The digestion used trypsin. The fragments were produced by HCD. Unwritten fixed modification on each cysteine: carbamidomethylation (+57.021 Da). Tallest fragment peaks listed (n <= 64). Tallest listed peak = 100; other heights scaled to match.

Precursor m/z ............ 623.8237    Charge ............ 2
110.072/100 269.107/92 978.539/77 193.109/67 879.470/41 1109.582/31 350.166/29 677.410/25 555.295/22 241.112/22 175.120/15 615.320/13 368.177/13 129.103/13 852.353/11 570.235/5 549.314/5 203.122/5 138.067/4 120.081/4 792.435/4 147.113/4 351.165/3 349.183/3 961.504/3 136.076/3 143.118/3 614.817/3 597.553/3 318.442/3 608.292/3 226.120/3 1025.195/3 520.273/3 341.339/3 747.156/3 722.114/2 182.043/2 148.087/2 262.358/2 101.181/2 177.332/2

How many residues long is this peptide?
The peptide is 10 residues long.

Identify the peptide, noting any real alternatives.
HMVSDKFQVR
Match probability: 0.99

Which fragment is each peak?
{"110.072": "imm. H", "120.081": "imm. F", "175.120": "y1", "241.112": "a2", "269.107": "b2", "350.166": "b3-H2O", "368.177": "b3", "549.314": "y4", "555.295": "y9(2+)", "570.235": "b5", "614.817": "precursor-H2O(2+)", "677.410": "y5", "792.435": "y6", "879.470": "y7", "961.504": "y8-NH3", "978.539": "y8", "1109.582": "y9"}

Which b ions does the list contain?
b2, b3 and b5.

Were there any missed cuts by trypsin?
1, on the C-terminal side of K6.